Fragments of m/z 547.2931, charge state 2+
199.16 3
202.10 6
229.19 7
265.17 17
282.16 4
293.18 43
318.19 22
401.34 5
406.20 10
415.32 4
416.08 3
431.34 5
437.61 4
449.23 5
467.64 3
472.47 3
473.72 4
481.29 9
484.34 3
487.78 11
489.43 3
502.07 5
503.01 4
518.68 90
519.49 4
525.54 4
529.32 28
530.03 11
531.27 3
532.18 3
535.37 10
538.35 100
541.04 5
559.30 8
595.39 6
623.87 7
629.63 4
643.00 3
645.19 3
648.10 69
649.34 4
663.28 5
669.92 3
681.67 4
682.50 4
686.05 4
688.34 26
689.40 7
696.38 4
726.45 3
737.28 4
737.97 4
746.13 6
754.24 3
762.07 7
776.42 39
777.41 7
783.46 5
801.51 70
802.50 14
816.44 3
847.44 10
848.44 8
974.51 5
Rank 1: YEIEKIPTT
Certainty: near certain
Theoretical neutral mass: 1092.5703 Da
Precursor mass error: +1.2 ppm
Intensity explained: 51%
Bonds covered: 6 of 8
Taxon: Homo sapiens
Measured neutral mass: 1092.572 Da
Termini: one end was not made by the enzyme
Residues the ladder does not order: Y1-E2, P7-T8
Fragment assignments:
199.16 3 ?
202.10 6 ?
229.19 7 ?
265.17 17 a2
282.16 4 ?
293.18 43 b2
318.19 22 y3
401.34 5 ?
406.20 10 b3
415.32 4 ?
416.08 3 ?
431.34 5 y4
437.61 4 ?
449.23 5 ?
467.64 3 ?
472.47 3 ?
473.72 4 ?
481.29 9 ?
484.34 3 ?
487.78 11 b8(2+)
489.43 3 ?
502.07 5 ?
503.01 4 ?
518.68 90 ?
519.49 4 ?
525.54 4 ?
529.32 28 ?
530.03 11 ?
531.27 3 ?
532.18 3 ?
535.37 10 b4
538.35 100 precursor-H2O(2+)
541.04 5 ?
559.30 8 y5
595.39 6 ?
623.87 7 ?
629.63 4 ?
643.00 3 ?
645.19 3 ?
648.10 69 ?
649.34 4 ?
663.28 5 b5
669.92 3 ?
681.67 4 ?
682.50 4 ?
686.05 4 ?
688.34 26 y6
689.40 7 y6 isotope
696.38 4 ?
726.45 3 ?
737.28 4 ?
737.97 4 ?
746.13 6 ?
754.24 3 ?
762.07 7 ?
776.42 39 b6
777.41 7 b6 isotope
783.46 5 y7-H2O
801.51 70 y7
802.50 14 y7 isotope
816.44 3 ?
847.44 10 ?
848.44 8 ?
974.51 5 b8

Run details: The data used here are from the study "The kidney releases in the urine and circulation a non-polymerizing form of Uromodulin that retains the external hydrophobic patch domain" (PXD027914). Organism(s): Homo sapiens. Conditions of this sample: method: Orbitrap Fusion Lumos, chymotrypsin digest, CID. Cleavage enzyme: chymotrypsin. The fragments were produced by CID. Expect fragment mass errors of up to 0.5 m/z.